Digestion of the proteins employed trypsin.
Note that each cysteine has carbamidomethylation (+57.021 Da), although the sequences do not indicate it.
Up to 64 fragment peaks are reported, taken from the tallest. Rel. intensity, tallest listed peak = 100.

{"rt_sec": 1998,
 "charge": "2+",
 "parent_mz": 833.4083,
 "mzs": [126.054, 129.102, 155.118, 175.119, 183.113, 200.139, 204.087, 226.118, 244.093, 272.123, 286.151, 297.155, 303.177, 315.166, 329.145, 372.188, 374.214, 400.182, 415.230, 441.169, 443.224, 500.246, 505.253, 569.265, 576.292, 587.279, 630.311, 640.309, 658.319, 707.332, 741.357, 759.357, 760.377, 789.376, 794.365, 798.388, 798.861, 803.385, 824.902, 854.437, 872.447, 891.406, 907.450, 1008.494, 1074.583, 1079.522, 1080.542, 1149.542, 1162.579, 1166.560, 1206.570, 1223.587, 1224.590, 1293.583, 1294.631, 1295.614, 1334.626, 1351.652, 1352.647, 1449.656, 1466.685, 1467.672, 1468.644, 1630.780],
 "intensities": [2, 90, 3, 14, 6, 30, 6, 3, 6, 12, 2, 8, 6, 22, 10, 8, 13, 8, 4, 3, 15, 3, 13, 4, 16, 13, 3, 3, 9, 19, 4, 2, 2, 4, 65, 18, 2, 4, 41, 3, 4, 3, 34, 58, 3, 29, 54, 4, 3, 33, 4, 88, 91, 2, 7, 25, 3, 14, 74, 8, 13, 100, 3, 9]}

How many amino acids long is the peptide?
Peptide length = 18 residues.

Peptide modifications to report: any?
None.

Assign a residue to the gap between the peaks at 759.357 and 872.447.
The difference is 113.090, which corresponds to leucine or isoleucine (L/I), residue mass 113.084.

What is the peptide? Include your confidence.
AKDGAGSATLSMAMAGAR
Conf.: 99%

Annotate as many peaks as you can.
175.119  y1+
183.113  b2-NH3+
200.139  b2+
244.093  internal-DGA
286.151  y3-NH3+
297.155  b3-H2O+
303.177  y3+
315.166  b3+
372.188  b4+
374.214  y4+
415.230  a5+
443.224  b5+
500.246  b6+
505.253  y5+
569.265  b7-H2O+
576.292  y6+
587.279  b7+
640.309  b8-H2O+
658.319  b8+
707.332  y7+
741.357  b9-H2O+
759.357  b9+
789.376  y17-NH3++
794.365  y8+
854.437  b10-H2O+
872.447  b10+
907.450  y9+
1008.494  y10+
1149.542  y12-NH3+
1166.560  y12+
1206.570  y13-NH3+
1223.587  y13+
1224.590  y13+ iso1
1294.631  y14+
1334.626  y15-NH3+
1351.652  y15+
1449.656  y16-NH3+
1466.685  y16+